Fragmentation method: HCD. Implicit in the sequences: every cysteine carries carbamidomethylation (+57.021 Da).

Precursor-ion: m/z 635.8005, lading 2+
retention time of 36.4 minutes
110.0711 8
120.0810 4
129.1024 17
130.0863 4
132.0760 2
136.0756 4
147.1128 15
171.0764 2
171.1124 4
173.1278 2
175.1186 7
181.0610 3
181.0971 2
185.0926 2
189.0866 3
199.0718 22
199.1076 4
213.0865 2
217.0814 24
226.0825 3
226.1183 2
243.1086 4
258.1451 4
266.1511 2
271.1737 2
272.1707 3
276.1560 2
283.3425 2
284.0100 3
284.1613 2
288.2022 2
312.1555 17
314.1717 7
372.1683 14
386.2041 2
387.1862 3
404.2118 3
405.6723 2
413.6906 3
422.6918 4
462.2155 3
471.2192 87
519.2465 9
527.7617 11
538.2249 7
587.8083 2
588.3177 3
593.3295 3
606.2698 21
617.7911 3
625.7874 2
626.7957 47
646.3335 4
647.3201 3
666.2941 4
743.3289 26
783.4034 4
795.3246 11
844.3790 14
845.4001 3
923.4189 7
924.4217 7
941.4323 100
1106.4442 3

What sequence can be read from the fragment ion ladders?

Precursor neutral mass is 1269.586 Da (m/z 635.8005, charge state 2+).

Reading from the C-terminal end, the y series starts at water plus a proton (19.018):
y1 147.1128: +128.0950 = K
y2 276.1560: +129.0432 = E
y3 404.2118: +128.0558 = Q
y4 519.2465: +115.0347 = D
y5 606.2698: +87.0233 = S
y6 743.3289: +137.0591 = H
y7 844.3790: +101.0501 = T
y8 941.4323: +97.0533 = P
Delta mass, final y ion to intact peptide (MH+): 329.16 = a gap (residues unknown)

From these steps alone: (329.16 Da)PTHSDQEK.

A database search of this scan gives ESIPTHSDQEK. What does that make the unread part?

ESI weighs 329.159, for the gap of 329.16.
The peptide's calculated mass is 1269.584 Da.

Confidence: confident
Fragment annotation:
110.0711,imm. H
129.1024,y1-H2O
130.0863,y1-NH3
147.1128,y1
171.1124,int(PT-CO)
181.0971,int(PT-H2O)
189.0866,a2
199.0718,b2-H2O
199.1076,int(PT)
217.0814,b2
258.1451,y2-H2O
276.1560,y2
312.1555,b3-H2O
372.1683,y6(2+)
386.2041,y3-H2O
387.1862,y3-NH3
404.2118,y3
413.6906,y7-H2O(2+)
422.6918,y7(2+)
462.2155,y8-H2O(2+)
471.2192,y8(2+)
519.2465,y4
527.7617,y9(2+)
538.2249,int(PTHSD)
606.2698,y5
626.7957,p-H2O(2+)
647.3201,b6-H2O
743.3289,y6
844.3790,y7
923.4189,y8-H2O
924.4217,y8-H2O iso1
941.4323,y8